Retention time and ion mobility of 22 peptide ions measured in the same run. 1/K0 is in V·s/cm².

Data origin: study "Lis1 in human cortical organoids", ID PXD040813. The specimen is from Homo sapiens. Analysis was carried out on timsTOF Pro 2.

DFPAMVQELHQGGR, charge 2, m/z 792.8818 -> 1/K0 1.034, RT 49.4 min
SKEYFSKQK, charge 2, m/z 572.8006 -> 1/K0 0.859, RT 2.6 min
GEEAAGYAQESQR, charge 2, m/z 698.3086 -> 1/K0 0.893, RT 11.0 min
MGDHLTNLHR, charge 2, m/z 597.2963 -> 1/K0 0.868, RT 12.6 min
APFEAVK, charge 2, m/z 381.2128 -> 1/K0 0.698, RT 16.6 min
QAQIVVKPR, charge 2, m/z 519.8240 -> 1/K0 0.855, RT 10.7 min
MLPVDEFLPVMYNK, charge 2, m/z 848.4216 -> 1/K0 1.025, RT 82.1 min
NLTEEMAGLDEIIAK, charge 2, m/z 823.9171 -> 1/K0 1.008, RT 72.8 min
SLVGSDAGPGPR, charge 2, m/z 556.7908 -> 1/K0 0.822, RT 20.4 min
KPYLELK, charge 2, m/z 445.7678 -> 1/K0 0.802, RT 22.7 min
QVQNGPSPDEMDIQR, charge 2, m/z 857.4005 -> 1/K0 1.007, RT 31.4 min
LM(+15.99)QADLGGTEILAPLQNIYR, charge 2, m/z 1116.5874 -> 1/K0 1.188, RT 78.5 min
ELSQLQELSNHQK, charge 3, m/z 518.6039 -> 1/K0 0.789, RT 28.7 min
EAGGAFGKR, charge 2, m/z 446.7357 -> 1/K0 0.777, RT 3.6 min
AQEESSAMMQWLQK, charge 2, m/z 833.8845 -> 1/K0 1.010, RT 55.5 min
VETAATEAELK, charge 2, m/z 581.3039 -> 1/K0 0.877, RT 19.9 min
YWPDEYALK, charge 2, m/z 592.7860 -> 1/K0 0.906, RT 49.5 min
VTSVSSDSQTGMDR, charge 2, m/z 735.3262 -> 1/K0 0.940, RT 13.8 min
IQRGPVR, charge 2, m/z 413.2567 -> 1/K0 0.719, RT 3.7 min
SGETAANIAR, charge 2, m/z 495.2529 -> 1/K0 0.802, RT 9.5 min
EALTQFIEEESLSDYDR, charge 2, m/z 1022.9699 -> 1/K0 1.118, RT 70.4 min
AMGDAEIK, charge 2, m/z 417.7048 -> 1/K0 0.746, RT 11.9 min